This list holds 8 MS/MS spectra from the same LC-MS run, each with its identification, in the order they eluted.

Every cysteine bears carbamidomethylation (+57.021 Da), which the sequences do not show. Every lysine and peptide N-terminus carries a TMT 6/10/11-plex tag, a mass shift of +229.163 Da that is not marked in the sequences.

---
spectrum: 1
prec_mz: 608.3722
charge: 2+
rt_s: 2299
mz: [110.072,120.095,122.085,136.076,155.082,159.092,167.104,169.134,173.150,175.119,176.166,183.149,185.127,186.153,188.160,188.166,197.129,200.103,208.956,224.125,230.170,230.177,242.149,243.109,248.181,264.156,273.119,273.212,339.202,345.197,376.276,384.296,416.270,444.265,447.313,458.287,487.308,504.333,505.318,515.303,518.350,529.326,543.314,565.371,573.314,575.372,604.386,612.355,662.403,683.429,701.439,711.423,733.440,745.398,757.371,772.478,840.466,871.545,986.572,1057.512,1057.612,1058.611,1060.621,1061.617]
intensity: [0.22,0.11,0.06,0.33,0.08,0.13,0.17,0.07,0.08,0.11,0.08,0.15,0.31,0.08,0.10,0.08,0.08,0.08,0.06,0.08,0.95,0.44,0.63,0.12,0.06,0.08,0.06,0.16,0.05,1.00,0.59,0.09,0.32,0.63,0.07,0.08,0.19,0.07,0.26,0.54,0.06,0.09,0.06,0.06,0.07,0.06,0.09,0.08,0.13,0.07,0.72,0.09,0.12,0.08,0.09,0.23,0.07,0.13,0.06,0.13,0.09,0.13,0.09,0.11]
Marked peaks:
376.276,y1
505.318,y2
604.386,y3
701.439,y4
772.478,y5
871.545,y6
345.197,b1
444.265,b2
515.303,b3
612.355,b4
711.423,b5
840.466,b6
683.429,y4-18
416.270,a2
487.308,a3
169.134,internal PV-28
197.129,internal PV
230.170,intact tag
Best hit: DVAPVEK
Chance of being right: 0.99

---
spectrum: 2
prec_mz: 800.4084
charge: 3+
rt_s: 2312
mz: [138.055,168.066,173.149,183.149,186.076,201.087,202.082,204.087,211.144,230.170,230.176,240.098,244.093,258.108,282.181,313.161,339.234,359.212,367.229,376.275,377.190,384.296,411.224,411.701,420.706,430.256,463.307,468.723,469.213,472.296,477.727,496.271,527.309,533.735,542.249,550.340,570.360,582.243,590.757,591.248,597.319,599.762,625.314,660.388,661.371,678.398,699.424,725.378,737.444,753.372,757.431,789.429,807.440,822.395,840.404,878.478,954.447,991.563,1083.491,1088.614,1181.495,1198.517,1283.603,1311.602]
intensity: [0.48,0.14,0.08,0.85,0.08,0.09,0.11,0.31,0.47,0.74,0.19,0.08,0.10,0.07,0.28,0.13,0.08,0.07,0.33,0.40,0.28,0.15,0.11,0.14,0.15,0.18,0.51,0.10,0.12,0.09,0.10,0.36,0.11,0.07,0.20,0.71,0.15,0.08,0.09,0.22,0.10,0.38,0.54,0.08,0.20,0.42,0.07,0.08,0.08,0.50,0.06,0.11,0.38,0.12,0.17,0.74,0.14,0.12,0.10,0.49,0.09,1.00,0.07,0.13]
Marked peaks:
376.275,y1
463.307,y2
550.340,y3
678.398,y4
807.440,y5
878.478,y6
991.563,y7
1088.614,y8
367.229,b1
496.271,b2
625.314,b3
313.161,b3(2+)
753.372,b4
377.190,b4(2+)
840.404,b5
420.706,b5(2+)
954.447,b6
477.727,b6(2+)
1083.491,b7
542.249,b7(2+)
1198.517,b8
599.762,b8(2+)
1311.602,b9
660.388,y4-18
661.371,y4-17
789.429,y5-18
822.395,b5-18
411.701,b5-18(2+)
468.723,b6-18(2+)
469.213,b6-17(2+)
533.735,b7-17(2+)
1181.495,b8-17
590.757,b8-18(2+)
591.248,b8-17(2+)
339.234,a1
597.319,a3
725.378,a4
1283.603,a9
183.149,internal IP-28
201.087,internal AE
202.082,internal SN
211.144,internal IP
240.098,internal EQ-18
244.093,internal NE
258.108,internal EQ
282.181,internal PIA
411.224,internal PIAE
230.170,intact tag
Best hit: HEEQSNEDIPIAEQSSK
Chance of being right: 0.99

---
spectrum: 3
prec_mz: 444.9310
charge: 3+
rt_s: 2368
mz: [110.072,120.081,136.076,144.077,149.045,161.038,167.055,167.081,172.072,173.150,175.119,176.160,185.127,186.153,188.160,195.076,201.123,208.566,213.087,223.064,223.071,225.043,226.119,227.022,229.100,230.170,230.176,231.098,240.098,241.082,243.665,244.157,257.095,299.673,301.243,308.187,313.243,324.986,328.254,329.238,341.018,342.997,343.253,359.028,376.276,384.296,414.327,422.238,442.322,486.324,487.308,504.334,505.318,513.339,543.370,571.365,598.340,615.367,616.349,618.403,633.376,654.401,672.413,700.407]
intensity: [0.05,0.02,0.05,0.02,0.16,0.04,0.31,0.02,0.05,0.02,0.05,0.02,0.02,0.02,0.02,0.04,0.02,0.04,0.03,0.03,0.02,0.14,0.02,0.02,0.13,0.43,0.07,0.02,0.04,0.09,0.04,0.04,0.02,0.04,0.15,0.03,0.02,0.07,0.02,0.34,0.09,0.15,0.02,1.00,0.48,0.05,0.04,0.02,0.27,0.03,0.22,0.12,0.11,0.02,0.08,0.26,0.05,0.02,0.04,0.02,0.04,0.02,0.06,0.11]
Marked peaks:
376.276,y1
504.334,y2
633.376,y3
329.238,b1
442.322,b2
571.365,b3
700.407,b4
486.324,y2-18
487.308,y2-17
244.157,y2-17(2+)
615.367,y3-18
616.349,y3-17
308.187,y3-18(2+)
301.243,a1
414.327,a2
543.370,a3
672.413,a4
230.170,intact tag
Best hit: VLEEEQK
Chance of being right: 0.99

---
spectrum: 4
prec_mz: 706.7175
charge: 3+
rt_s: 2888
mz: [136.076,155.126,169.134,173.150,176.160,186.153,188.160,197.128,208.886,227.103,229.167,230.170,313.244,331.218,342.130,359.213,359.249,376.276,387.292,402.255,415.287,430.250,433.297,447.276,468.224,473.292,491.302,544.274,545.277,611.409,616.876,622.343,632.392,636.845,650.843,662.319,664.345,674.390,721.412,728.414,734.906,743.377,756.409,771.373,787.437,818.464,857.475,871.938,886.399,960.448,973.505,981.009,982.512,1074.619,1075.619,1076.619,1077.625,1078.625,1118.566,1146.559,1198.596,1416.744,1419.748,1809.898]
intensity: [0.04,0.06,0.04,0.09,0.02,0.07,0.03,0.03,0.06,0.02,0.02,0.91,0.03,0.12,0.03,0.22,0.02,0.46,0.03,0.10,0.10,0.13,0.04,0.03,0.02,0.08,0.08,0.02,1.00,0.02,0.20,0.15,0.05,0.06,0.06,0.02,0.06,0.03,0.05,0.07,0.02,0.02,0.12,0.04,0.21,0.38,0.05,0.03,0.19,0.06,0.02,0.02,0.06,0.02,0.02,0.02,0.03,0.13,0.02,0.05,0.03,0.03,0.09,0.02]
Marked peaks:
376.276,y1
491.302,y2
622.343,y3
721.412,y4
818.464,y5
616.876,y7(2+)
674.390,y8(2+)
787.437,y10(2+)
359.213,b1
430.250,b2
545.277,b3
771.373,b5
886.399,b6
650.843,b8(2+)
871.938,b12(2+)
359.249,y1-17
473.292,y2-18
331.218,a1
402.255,a2
743.377,a5
169.134,internal PV-28
197.128,internal PV
227.103,internal PE
342.130,internal DPE
387.292,internal GK-28
415.287,internal GK
611.409,internal GKPV
756.409,internal PEDGK
230.170,intact tag
Best hit: EADPEDGKPVMDK
Chance of being right: 0.99

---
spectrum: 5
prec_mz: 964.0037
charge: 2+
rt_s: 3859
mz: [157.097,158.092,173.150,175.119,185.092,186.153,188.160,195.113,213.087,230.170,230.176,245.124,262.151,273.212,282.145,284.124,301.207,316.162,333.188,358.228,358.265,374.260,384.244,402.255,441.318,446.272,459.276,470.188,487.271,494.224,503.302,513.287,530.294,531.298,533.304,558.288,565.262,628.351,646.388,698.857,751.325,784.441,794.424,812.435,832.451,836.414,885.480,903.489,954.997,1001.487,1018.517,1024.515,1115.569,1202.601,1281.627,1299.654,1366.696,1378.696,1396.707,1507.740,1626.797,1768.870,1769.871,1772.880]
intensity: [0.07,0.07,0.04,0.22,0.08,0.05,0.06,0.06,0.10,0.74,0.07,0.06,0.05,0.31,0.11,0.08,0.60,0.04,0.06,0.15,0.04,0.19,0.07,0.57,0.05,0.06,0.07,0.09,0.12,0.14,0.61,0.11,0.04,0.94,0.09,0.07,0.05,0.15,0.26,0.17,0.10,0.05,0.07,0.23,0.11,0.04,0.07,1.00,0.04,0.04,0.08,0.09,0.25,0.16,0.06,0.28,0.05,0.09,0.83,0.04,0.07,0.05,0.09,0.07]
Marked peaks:
175.119,y1
262.151,y2
333.188,y3
446.272,y4
533.304,y5
646.388,y6
832.451,y8
903.489,y9
1018.517,y10
1115.569,y11
558.288,y11(2+)
1202.601,y12
1299.654,y13
1396.707,y14
698.857,y14(2+)
1626.797,y16
301.207,b1
402.255,b2
531.298,b3
628.351,b4
812.435,b6
1024.515,b8
1281.627,b11
158.092,y1-17
245.124,y2-17
316.162,y3-17
885.480,y9-18
1001.487,y10-17
1378.696,y14-18
1507.740,y15-18
384.244,b2-18
513.287,b3-18
794.424,b6-18
273.212,a1
374.260,a2
503.302,a3
784.441,a6
954.997,p-18(2+)
157.097,internal PS-28
185.092,internal PS
195.113,internal PP
213.087,internal PD
282.145,internal PPS
284.124,internal PDA
470.188,internal PDAGE
494.224,internal PPSPD
565.262,internal PPSPDA
230.170,intact tag
Best hit: ATEPPSPDAGELSLASR
Chance of being right: 0.99

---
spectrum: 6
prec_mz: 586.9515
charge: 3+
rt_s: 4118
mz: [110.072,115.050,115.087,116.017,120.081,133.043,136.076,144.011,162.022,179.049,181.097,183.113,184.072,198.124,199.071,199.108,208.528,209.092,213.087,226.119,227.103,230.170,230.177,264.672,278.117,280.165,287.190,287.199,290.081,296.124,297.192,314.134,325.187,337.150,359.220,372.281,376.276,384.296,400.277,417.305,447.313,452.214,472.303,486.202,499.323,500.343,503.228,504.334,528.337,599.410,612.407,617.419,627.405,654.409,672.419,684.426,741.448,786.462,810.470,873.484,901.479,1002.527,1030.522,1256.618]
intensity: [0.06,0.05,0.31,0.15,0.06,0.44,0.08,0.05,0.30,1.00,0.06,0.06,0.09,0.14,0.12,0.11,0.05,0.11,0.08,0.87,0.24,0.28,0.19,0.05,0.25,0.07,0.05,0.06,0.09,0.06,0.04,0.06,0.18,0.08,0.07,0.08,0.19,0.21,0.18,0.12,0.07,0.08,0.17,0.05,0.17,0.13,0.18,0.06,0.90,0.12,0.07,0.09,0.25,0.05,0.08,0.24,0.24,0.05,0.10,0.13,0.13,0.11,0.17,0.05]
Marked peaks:
179.049,y1
278.117,y2
503.228,y4
287.190,b1
400.277,b2
528.337,b3
627.405,b4
684.426,b5
741.448,b6
901.479,b7
1030.522,b8
1256.618,b10
486.202,y4-17
372.281,a2
500.343,a3
599.410,a4
873.484,a7
1002.527,a8
325.187,internal PQV
452.214,internal PEPQ
133.043,immonium C(cam)
230.170,intact tag
Best hit: GLQVGGCEPEPQVC
Chance of being right: 0.99

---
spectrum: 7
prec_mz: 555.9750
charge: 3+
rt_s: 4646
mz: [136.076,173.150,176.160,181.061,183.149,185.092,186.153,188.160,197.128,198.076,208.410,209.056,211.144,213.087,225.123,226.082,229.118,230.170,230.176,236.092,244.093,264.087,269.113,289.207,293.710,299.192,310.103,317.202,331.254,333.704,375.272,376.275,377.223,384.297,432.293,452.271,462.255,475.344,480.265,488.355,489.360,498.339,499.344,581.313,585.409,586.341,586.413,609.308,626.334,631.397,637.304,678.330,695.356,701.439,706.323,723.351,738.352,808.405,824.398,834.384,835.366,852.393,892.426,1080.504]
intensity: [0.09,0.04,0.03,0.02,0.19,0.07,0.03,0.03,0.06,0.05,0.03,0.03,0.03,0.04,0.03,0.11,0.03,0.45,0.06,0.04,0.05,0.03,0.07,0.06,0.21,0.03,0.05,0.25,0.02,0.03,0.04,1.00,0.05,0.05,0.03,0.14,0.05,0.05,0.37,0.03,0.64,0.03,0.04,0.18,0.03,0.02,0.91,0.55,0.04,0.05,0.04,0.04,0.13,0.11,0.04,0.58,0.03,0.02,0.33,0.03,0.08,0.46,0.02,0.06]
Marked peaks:
376.275,y1
489.360,y2
586.413,y3
293.710,y3(2+)
701.439,y4
317.202,b1
480.265,b2
609.308,b3
723.351,b4
852.393,b5
1080.504,b7
462.255,b2-18
706.323,b4-17
834.384,b5-18
835.366,b5-17
289.207,a1
452.271,a2
581.313,a3
695.356,a4
824.398,a5
183.149,internal PL-28
185.092,internal DP-28
211.144,internal PL
213.087,internal DP
226.082,internal EN-18
229.118,internal LD
244.093,internal EN
136.076,immonium Y
230.170,intact tag
Best hit: SYENELDPLK
Chance of being right: 0.99

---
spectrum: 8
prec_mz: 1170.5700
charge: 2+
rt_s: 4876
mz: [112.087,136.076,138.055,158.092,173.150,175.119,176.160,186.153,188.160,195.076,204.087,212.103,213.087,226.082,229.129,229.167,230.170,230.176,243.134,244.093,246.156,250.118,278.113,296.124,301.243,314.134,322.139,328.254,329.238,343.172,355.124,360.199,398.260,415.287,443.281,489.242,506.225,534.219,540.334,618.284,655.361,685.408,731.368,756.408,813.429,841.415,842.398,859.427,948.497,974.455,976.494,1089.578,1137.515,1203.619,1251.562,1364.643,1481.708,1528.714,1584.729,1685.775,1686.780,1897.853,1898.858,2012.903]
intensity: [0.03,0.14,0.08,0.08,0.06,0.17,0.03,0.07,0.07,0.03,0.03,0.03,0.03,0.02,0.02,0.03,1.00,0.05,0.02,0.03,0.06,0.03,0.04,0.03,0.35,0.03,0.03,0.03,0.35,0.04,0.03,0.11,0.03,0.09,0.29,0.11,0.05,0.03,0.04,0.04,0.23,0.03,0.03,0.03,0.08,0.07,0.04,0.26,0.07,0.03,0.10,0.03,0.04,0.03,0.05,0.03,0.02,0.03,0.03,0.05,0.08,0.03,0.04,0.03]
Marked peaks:
175.119,y1
246.156,y2
360.199,y3
489.242,y4
618.284,y5
731.368,y6
859.427,y7
974.455,y8
1137.515,y9
1251.562,y10
1364.643,y11
1584.729,y13
1685.775,y14
1897.853,y16
329.238,b1
443.281,b2
540.334,b3
655.361,b4
756.408,b5
813.429,b6
976.494,b7
1089.578,b8
1203.619,b9
1481.708,b11
158.092,y1-17
229.129,y2-17
343.172,y3-17
841.415,y7-18
842.398,y7-17
301.243,a1
415.287,a2
948.497,a7
212.103,internal NP
213.087,internal PD
243.134,internal LE
244.093,internal DQ
250.118,internal NY-28
278.113,internal NY
296.124,internal PDT-18
314.134,internal PDT
322.139,internal TGY
506.225,internal INYD
534.219,internal PDTGY
112.087,immonium R-17
136.076,immonium Y
230.170,intact tag
1686.780,y14 iso1
1898.858,y16 iso1
Best hit: VNPDTGYINYDQLEENAR
Chance of being right: 0.99

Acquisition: The sample was taken from Homo sapiens. The sample: run type: fraction series; material: cells; fraction: 2. The peptides result from digestion with trypsin. Which instrument and fragmentation? Q Exactive HF and HCD.